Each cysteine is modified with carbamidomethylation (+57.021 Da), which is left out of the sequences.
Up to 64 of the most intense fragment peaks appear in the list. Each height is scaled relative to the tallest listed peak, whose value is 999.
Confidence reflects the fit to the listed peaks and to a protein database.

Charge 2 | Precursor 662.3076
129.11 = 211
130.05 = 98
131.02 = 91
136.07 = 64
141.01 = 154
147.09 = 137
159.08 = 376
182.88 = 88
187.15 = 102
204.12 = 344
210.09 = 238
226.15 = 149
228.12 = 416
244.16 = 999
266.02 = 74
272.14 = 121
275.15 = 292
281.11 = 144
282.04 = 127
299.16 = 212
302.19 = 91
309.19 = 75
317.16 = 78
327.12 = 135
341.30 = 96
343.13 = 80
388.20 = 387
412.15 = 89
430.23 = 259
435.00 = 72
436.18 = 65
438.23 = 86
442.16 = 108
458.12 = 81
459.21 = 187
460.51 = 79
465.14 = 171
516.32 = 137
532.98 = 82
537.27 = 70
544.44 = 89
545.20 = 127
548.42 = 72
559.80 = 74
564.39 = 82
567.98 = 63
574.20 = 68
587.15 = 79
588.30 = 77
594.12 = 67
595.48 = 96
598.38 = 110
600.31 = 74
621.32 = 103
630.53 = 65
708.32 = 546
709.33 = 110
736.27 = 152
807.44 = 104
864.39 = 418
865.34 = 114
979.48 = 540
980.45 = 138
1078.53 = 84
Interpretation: GTSVDGVYDADPK
How sure: 99%
Precursor error: +1.2 ppm; Explained intensity: 52%; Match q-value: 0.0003
Fragment annotation: 147.09: y1; 244.16: y2; 430.23: y4; 545.20: y5; 708.32: y6; 807.44: y7; 864.39: y8; 979.48: y9; 1078.53: y10; 159.08: b2; 129.11: y1-H2O; 226.15: y2-H2O; 141.01: b2-H2O; 228.12: b3-H2O; 327.12: b4-H2O; 442.16: b5-H2O; 598.38: b7-H2O; 317.16: a4; 136.07: imm(Y); 709.33: y6 13C; 865.34: y8 13C; 980.45: y9 13C

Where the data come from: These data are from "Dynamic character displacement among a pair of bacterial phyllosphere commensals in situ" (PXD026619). The study covers Rhizobium sp. Leaf68 and Sphingomonas sp. Leaf257. The protease here was trypsin. Peptides were fragmented with HCD and the spectra were recorded on Orbitrap Fusion. Low-resolution MS/MS; allow 0.5 m/z on fragment masses.